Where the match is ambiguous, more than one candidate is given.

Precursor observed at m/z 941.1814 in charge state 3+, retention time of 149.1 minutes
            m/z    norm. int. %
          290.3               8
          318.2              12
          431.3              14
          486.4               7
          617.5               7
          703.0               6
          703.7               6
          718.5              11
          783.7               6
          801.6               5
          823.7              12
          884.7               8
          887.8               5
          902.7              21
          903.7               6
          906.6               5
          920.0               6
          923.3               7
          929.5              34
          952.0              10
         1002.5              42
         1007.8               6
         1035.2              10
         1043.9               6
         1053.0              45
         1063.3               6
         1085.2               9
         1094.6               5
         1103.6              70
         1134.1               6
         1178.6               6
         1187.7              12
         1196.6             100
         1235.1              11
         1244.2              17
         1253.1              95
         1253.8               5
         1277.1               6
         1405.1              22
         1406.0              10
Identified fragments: 290.3 a2, 318.2 b2, 431.3 b3, 486.4 y4, 617.5 b4, 703.0 y13^2+, 718.5 b5, 823.7 y7, 952.0 y17^2+, 1002.5 y18^2+, 1007.8 y9, 1053.0 y19^2+, 1196.6 y21^2+, 1244.2 y22-H2O^2+ or y22-NH3^2+, 1253.1 y22^2+, 1405.1 y13, 1406.0 y13 M+1
Suggested sequence: (cam)-FIIWTTTPWTIPSNVAITVHPELK (weak)
Observed mass: 2820.522 Da

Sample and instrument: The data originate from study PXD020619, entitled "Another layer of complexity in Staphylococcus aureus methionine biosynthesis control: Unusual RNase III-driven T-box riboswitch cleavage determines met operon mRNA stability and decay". Sample organism: Staphylococcus aureus subsp. aureus str. Newman. Sample details: strain: Newman; material: cells; medium: chemically defined medium without methionine; treatment: methionine addition after methionine deprivation; dose: 10 mM methionine; time: 60 min after methionine addition; method: Orbitrap Elite, label-free. Digestion was done with trypsin. Note that fragmentation was by CID. Fragment tolerance: 0.5 m/z.